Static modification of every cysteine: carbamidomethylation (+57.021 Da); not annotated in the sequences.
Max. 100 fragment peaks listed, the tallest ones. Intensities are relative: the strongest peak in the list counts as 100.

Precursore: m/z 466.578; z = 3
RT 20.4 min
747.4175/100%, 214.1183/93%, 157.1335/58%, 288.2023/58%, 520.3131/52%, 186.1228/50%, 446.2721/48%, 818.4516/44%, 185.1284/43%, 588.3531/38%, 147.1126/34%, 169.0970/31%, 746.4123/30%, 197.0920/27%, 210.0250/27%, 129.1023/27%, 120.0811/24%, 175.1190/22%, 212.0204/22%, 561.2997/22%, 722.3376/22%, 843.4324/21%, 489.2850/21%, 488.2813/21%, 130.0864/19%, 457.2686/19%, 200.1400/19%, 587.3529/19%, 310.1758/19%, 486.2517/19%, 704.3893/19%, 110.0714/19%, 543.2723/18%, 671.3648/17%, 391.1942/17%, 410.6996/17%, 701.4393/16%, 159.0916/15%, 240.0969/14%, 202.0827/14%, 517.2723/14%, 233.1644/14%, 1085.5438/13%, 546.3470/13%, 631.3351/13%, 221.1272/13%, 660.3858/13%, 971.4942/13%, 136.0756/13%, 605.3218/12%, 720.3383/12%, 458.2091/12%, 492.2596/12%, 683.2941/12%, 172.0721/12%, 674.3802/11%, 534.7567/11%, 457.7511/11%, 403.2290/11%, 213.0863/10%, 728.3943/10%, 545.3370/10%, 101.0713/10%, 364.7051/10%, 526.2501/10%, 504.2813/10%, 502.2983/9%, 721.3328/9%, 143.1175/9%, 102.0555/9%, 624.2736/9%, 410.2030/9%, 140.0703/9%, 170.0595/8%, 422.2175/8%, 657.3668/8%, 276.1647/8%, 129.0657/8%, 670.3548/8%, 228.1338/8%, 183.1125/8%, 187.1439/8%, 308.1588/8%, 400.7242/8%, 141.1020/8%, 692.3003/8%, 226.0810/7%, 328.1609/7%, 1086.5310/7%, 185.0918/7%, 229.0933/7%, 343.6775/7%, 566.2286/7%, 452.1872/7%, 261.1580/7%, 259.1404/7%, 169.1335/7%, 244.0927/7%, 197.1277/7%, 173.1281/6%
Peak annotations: 110.0714 imm(H) | 129.1023 y1-H2O+ | 130.0864 y1-NH3+ | 136.0756 imm(Y) | 147.1126 y1+ | 186.1228 a2+ | 197.0920 b2-NH3+ | 214.1183 b2+ | 244.0927 int(GAD) | 310.1758 y2+ | 328.1609 int(NVN) | 364.7051 y6++ | 410.2030 b4-NH3+ | 422.2175 y7++ | 486.2517 y9++ | 502.2983 y4-H2O+ | 520.3131 y4+ | 534.7567 y10-NH3++ | 543.2723 y10++ | 657.3668 y5+ | 843.4324 y7+ | 971.4942 y9+ | 1085.5438 y10+
Candidate: VNVNGADAHPLYK (confident)
Chemical formula: C62H96N18O19
Monoisotopic mass: 1396.7099 Da
Intensity explained: 28%
Bond coverage: 9 of 12
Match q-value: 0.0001
Source protein: Glutathione peroxidase (PSYICH_LOCUS2376, A0A9P0CMV6)
Species: Psylliodes chrysocephalus
Stretches of unproven order: V1-N2, G5-A6, P10-L11

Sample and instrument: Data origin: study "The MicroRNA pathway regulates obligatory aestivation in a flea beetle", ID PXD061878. Taxon: Psylliodes chrysocephalus. Sample conditions: material: whole body, adult females (pool of 4). Digestion protease: trypsin. The instrument in this experiment was Q Exactive; ions were fragmented by HCD.